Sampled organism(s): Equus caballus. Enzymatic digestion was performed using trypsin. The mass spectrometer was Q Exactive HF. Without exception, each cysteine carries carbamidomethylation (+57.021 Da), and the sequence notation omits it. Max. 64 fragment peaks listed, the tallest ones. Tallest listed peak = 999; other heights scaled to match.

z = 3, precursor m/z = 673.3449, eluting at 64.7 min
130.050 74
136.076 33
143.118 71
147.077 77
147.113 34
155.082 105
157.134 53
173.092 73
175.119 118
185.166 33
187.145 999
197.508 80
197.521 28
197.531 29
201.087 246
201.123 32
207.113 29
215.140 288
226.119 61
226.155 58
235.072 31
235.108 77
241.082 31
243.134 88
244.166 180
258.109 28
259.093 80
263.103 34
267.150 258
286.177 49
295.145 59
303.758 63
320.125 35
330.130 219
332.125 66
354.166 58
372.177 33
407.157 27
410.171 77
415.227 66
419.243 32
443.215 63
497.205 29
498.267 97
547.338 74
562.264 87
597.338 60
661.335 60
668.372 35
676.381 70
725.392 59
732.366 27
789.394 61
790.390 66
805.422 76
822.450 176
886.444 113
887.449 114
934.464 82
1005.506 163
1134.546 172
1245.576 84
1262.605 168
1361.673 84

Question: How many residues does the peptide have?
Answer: Residues: 17.

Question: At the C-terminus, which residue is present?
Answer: Arginine, i.e. R.

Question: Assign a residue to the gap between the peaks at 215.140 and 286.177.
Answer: The gap is 71.037, which matches alanine (A), residue mass 71.037.

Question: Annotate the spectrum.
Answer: {"y1": 175.119, "y3": 419.243, "y4": 547.338, "y5": 676.381, "y6": 805.422, "y7": 934.464, "y8": 1005.506, "y9": 1134.546, "y10": 1262.605, "y11": 1361.673, "b2": 215.140, "b3": 286.177, "y10-NH3": 1245.576, "a2": 187.145, "internal-AE-CO": 173.092, "internal-AE": 201.087, "internal-EE-H2O": 241.082, "internal-EL": 243.134, "internal-QE": 258.109, "internal-EE": 259.093, "internal-AEE": 330.130, "internal-EEL-H2O": 354.166, "internal-EEL": 372.177, "internal-LAEE": 443.215}

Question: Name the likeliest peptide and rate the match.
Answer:
* TLAEELVQEAEEEKMIR 99%
Likely also present: FFDSFGDLSNPGAVM[Oxidation]GNPK, charge 3, m/z 672.65; its peaks: y1 147.113, y2 244.166, b2 295.145, b3 410.171, y4 415.227, b4 497.205, y5 562.264, y6 661.335, y7 732.366, y8 789.394, y9 886.444